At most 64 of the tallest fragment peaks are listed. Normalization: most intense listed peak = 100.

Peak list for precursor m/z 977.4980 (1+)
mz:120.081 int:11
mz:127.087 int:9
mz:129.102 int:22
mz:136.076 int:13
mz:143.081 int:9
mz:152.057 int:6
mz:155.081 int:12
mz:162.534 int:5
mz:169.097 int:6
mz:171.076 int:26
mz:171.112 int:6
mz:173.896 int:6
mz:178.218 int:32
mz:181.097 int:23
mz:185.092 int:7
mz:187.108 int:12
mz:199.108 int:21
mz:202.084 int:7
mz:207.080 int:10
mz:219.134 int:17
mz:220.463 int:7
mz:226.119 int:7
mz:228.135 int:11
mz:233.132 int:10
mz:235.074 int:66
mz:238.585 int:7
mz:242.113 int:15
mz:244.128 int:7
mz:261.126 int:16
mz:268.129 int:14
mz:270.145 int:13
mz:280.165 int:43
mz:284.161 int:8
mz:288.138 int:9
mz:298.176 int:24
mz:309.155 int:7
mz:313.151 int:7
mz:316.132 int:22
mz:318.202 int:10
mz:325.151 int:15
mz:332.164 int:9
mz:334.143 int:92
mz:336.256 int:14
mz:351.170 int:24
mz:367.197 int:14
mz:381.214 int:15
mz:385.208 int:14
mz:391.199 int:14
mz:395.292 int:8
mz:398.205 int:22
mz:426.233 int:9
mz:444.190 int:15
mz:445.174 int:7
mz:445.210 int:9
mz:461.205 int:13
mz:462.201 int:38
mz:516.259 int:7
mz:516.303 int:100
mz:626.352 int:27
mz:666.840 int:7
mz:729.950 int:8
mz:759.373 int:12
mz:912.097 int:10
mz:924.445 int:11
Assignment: M(+15.99)SVQPTVSL, probability 99%
Mods: oxidation on M1 | Formula: C41H72N10O15S | Calculated mass: 976.4899 Da | Error: +0.8 ppm | Bonds covered: 5 of 8 | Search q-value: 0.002 | Protein: Nucleophosmin (NPM1, P06748) | Residues: 81-89 | Species: Homo sapiens | Order taken from the database: M1-S2, P5-T6, S8-L9
Fragment assignments:
mz:120.081 int:11 [unknown]
mz:127.087 int:9 [unknown]
mz:129.102 int:22 [unknown]
mz:136.076 int:13 [unknown]
mz:143.081 int:9 [unknown]
mz:152.057 int:6 [unknown]
mz:155.081 int:12 [unknown]
mz:162.534 int:5 [unknown]
mz:169.097 int:6 [unknown]
mz:171.076 int:26 [b2-CH4SO+]
mz:171.112 int:6 [unknown]
mz:173.896 int:6 [unknown]
mz:178.218 int:32 [unknown]
mz:181.097 int:23 [unknown]
mz:185.092 int:7 [unknown]
mz:187.108 int:12 [unknown]
mz:199.108 int:21 [unknown]
mz:202.084 int:7 [unknown]
mz:207.080 int:10 [a2+]
mz:219.134 int:17 [y2+]
mz:220.463 int:7 [unknown]
mz:226.119 int:7 [unknown]
mz:228.135 int:11 [unknown]
mz:233.132 int:10 [unknown]
mz:235.074 int:66 [b2+]
mz:238.585 int:7 [unknown]
mz:242.113 int:15 [unknown]
mz:244.128 int:7 [unknown]
mz:261.126 int:16 [unknown]
mz:268.129 int:14 [unknown]
mz:270.145 int:13 [b3-CH4SO+]
mz:280.165 int:43 [internal PTV-H2O]
mz:284.161 int:8 [unknown]
mz:288.138 int:9 [unknown]
mz:298.176 int:24 [internal PTV]
mz:309.155 int:7 [unknown]
mz:313.151 int:7 [unknown]
mz:316.132 int:22 [unknown]
mz:318.202 int:10 [y3+]
mz:325.151 int:15 [unknown]
mz:332.164 int:9 [unknown]
mz:334.143 int:92 [b3+]
mz:336.256 int:14 [unknown]
mz:351.170 int:24 [unknown]
mz:367.197 int:14 [unknown]
mz:381.214 int:15 [unknown]
mz:385.208 int:14 [internal PTVS]
mz:391.199 int:14 [unknown]
mz:395.292 int:8 [unknown]
mz:398.205 int:22 [b4-CH4SO+]
mz:426.233 int:9 [internal VQPT]
mz:444.190 int:15 [b4-H2O+]
mz:445.174 int:7 [b4-NH3+]
mz:445.210 int:9 [unknown]
mz:461.205 int:13 [unknown]
mz:462.201 int:38 [b4+]
mz:516.259 int:7 [unknown]
mz:516.303 int:100 [y5+]
mz:626.352 int:27 [y6-H2O+]
mz:666.840 int:7 [unknown]
mz:729.950 int:8 [unknown]
mz:759.373 int:12 [b7+]
mz:912.097 int:10 [unknown]
mz:924.445 int:11 [unknown]

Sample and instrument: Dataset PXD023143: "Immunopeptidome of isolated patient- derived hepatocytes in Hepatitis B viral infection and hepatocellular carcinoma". Organism: Homo sapiens. Recorded for this sample: extract: HLA-I bound peptides (immunoprecipitation). The peptides were not produced by a protease digestion step. Spectra from Orbitrap Fusion Lumos, fragmentation method HCD.